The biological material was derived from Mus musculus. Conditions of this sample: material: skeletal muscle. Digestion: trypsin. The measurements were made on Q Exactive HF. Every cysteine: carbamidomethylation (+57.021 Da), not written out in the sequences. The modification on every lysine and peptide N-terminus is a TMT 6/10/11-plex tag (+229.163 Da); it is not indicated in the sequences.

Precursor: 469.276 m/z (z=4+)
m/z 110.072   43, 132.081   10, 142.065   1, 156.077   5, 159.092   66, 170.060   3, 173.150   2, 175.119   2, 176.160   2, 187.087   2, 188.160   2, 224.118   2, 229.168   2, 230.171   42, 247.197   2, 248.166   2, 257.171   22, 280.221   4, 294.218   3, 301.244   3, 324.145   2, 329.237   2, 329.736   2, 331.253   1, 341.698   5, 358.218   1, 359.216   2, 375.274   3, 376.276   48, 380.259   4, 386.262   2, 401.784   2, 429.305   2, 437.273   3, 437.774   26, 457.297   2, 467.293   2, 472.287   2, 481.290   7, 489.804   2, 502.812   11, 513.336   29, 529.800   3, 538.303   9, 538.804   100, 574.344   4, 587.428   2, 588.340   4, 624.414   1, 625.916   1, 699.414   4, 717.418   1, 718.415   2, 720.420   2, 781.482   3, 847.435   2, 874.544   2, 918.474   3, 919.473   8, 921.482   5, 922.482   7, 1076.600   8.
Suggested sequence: KATDSDVWHK
Match probability: 0.99
Other candidates: none in contention
Explained intensity: 77% | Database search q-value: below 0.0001 | Taxon: Mus musculus | Observed mass: 1873.075 Da
Assignments:
376.28	y1
513.34	y2
257.17	y2++
699.41	y3
587.43	b1
294.22	b1++
329.74	b2++
380.26	b3++
874.54	b4
437.77	b4++
481.29	b5++
1076.60	b6
538.80	b6++
588.34	b7++
341.70	y3-NH3++
472.29	b5-H2O++
529.80	b6-H2O++
324.15	internal WH
110.07	imm H
159.09	imm W
230.17	whole tag